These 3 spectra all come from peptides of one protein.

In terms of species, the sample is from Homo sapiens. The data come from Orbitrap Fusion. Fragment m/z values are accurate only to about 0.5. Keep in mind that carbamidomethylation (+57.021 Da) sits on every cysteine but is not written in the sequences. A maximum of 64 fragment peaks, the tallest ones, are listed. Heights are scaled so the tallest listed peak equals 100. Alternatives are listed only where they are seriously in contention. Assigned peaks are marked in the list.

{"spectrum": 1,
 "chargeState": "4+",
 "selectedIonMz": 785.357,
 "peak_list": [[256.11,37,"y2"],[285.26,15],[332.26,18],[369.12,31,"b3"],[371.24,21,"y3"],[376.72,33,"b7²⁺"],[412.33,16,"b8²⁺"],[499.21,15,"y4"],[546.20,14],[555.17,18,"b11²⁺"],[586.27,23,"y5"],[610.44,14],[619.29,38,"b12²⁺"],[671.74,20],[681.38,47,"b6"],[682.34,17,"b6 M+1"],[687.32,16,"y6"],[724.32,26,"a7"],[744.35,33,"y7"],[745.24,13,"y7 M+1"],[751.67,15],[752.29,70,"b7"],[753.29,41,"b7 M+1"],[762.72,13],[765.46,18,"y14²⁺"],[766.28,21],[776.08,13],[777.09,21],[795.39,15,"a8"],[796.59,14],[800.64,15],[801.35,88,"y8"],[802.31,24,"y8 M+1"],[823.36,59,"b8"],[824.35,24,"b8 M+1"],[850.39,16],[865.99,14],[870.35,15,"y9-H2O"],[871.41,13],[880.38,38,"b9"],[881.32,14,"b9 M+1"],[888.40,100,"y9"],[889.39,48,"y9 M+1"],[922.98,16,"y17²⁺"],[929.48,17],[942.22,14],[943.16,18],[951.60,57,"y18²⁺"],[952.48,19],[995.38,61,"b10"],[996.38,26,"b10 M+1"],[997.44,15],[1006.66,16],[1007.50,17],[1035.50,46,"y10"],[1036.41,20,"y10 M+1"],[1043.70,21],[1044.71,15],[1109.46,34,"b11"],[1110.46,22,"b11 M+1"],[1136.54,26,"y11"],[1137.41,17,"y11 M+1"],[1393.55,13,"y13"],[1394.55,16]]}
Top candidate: DSR[+10.0083]PSQAAGDNQGDEAK[+8.0142]EQTFSGGTSQDTK[+8.0142], 99%

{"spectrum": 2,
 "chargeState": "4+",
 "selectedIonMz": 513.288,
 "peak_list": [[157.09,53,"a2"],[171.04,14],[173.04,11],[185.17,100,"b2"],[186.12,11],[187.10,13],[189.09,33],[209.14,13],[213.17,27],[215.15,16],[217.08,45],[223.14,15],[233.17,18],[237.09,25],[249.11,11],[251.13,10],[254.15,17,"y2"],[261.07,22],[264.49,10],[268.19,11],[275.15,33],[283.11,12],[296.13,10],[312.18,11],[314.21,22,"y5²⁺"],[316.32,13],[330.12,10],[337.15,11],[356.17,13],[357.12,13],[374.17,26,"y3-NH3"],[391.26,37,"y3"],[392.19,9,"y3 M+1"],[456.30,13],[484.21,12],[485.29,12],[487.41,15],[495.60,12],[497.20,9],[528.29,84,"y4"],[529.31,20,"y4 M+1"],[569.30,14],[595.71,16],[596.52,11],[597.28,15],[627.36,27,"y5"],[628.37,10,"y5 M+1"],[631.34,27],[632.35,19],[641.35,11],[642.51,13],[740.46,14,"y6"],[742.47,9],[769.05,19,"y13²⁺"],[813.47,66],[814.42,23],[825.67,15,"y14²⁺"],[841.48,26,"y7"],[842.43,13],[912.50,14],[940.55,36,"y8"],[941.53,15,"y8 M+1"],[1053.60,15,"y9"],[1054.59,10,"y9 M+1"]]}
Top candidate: SPSELFAQHIVTIVHHVK[+8.0142], 99%

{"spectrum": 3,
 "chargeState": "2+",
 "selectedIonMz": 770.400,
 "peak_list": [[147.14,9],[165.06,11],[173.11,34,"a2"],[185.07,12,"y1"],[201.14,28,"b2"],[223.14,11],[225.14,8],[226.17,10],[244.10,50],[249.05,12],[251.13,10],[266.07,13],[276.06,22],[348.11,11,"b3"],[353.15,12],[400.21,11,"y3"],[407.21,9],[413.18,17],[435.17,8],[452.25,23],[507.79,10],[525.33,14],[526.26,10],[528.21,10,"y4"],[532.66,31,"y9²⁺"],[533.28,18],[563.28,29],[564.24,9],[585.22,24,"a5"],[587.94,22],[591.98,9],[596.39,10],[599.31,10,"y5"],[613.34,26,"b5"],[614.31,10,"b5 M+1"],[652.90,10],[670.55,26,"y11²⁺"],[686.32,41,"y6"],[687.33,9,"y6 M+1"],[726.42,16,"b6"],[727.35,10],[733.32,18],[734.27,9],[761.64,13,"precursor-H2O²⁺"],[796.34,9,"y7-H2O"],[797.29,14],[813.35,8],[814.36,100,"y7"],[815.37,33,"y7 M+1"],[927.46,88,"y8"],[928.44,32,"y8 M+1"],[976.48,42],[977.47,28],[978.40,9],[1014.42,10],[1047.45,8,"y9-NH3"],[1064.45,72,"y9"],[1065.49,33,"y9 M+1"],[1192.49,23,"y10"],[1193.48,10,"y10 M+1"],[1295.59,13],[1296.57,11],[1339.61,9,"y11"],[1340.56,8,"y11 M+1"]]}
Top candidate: SIFQHIQSAQSQR[+10.0083], 99%

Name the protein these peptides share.
Thyroid hormone receptor-associated protein 3 (THRAP3, Q9Y2W1).

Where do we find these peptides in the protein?
DSRPSQAAGDNQGDEAKEQTFSGGTSQDTK (186-215), SIFQHIQSAQSQR (609-621), SPSELFAQHIVTIVHHVK (622-639).

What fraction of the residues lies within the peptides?
Coverage 6% (61/955 residues).